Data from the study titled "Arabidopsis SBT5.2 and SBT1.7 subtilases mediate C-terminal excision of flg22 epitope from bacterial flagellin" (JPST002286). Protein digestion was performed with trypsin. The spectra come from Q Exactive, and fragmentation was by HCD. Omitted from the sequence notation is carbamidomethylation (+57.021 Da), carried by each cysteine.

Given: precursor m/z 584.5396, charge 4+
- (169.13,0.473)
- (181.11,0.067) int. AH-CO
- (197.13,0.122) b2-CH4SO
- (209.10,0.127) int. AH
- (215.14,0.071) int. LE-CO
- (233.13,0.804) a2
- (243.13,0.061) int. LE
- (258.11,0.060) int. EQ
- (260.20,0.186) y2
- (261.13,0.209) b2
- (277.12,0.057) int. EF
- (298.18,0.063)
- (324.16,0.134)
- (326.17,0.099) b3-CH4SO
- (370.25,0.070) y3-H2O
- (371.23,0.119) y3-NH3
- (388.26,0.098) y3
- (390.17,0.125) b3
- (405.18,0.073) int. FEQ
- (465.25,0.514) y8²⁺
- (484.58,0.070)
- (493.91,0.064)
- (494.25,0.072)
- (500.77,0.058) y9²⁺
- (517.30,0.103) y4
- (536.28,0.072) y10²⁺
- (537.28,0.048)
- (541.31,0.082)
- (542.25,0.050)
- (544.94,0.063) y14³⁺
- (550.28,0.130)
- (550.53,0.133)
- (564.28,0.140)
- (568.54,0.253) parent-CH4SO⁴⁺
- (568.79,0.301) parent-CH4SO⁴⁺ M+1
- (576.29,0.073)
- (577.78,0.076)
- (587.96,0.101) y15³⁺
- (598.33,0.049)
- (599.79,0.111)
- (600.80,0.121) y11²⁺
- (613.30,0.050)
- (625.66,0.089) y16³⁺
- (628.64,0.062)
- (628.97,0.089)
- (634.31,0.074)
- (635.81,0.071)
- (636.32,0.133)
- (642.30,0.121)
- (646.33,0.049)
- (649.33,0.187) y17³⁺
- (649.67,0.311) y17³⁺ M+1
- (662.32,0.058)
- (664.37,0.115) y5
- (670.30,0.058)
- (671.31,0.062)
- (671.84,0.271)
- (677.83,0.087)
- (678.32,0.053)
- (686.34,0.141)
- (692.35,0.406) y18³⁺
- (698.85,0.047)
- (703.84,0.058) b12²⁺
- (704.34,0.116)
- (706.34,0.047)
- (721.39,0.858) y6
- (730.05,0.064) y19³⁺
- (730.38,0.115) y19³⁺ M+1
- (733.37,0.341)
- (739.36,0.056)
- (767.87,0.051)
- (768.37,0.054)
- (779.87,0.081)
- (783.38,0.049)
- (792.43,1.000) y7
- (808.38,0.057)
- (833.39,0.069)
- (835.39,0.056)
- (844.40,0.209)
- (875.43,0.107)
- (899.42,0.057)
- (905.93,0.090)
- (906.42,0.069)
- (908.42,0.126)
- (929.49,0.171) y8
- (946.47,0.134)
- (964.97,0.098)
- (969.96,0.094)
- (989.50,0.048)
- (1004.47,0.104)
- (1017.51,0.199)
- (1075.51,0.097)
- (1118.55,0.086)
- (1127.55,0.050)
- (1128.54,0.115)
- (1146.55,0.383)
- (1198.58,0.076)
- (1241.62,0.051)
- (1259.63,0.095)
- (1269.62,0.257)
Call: M[Oxidation]LEAIEREFEAAHAGFEQLK (almost certain)
Chemical formula: C103H159N27O33S
Precursor error: -0.9 ppm
Explained intensity: 52%
Cleavages seen: 16 of 19
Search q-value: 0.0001
Order taken from the database: R7-F9, L19-K20